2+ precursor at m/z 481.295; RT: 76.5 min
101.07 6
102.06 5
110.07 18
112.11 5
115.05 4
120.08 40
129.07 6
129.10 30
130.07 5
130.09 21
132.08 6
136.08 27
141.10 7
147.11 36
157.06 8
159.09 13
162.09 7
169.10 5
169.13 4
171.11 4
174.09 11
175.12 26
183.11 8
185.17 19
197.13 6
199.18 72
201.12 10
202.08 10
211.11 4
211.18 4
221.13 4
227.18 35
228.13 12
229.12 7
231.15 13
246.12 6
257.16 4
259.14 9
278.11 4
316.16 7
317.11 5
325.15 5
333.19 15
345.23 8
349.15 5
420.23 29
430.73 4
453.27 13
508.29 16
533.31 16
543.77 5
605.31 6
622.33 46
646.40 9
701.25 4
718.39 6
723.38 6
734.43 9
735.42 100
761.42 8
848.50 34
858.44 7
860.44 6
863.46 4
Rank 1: ILLNYAVR [very strong, 99%]
Elemental formula: C45H76N12O11
Calculated monoisotopic mass: 960.5757 Da
Intensity explained: 45%
Protein: Protein CLP1 homolog (A0A8R1WFD4)
Protein's organism: Bombyx mori
Fragment ions:
101.07 6 ?
102.06 5 ?
110.07 18 ?
112.11 5 ?
115.05 4 ?
120.08 40 ?
129.07 6 ?
129.10 30 ?
130.07 5 ?
130.09 21 ?
132.08 6 ?
136.08 27 immonium Y
141.10 7 ?
147.11 36 ?
157.06 8 ?
159.09 13 ?
162.09 7 ?
169.10 5 ?
169.13 4 ?
171.11 4 internal AV
174.09 11 ?
175.12 26 y(1)
183.11 8 ?
185.17 19 ?
197.13 6 ?
199.18 72 a(2)
201.12 10 ?
202.08 10 ?
211.11 4 ?
211.18 4 ?
221.13 4 ?
227.18 35 b(2)
228.13 12 internal LN
229.12 7 ?
231.15 13 ?
246.12 6 ?
257.16 4 y(2)-NH3
259.14 9 ?
278.11 4 internal NY
316.16 7 ?
317.11 5 ?
325.15 5 ?
333.19 15 ?
345.23 8 y(3)
349.15 5 internal NYA
420.23 29 ?
430.73 4 ?
453.27 13 ?
508.29 16 y(4)
533.31 16 ?
543.77 5 ?
605.31 6 y(5)-NH3
622.33 46 y(5)
646.40 9 ?
701.25 4 ?
718.39 6 y(6)-NH3
723.38 6 ?
734.43 9 ?
735.42 100 y(6)
761.42 8 ?
848.50 34 y(7)
858.44 7 ?
860.44 6 ?
863.46 4 ?
Another precursor seems to contribute: NSDLISWK, charge 2, m/z 481.75; its peaks: y(1) 147.11, b(2) 202.08, b(3) 317.11, y(2) 333.19, y(3) 420.23, y(4) 533.31, y(5) 646.40, y(6) 761.42

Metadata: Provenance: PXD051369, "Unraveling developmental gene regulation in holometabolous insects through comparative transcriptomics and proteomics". The specimen is from Bombyx mori. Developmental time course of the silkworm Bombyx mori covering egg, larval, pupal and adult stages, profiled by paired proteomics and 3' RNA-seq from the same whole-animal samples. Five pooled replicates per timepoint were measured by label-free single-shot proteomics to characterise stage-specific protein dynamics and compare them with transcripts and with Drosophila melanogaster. Conditions of this sample: material: whole animal; time: egg, freshly laid (white); stage: egg. The enzyme used for digestion was trypsin. The spectra come from Orbitrap Exploris 480, and fragmentation was by HCD.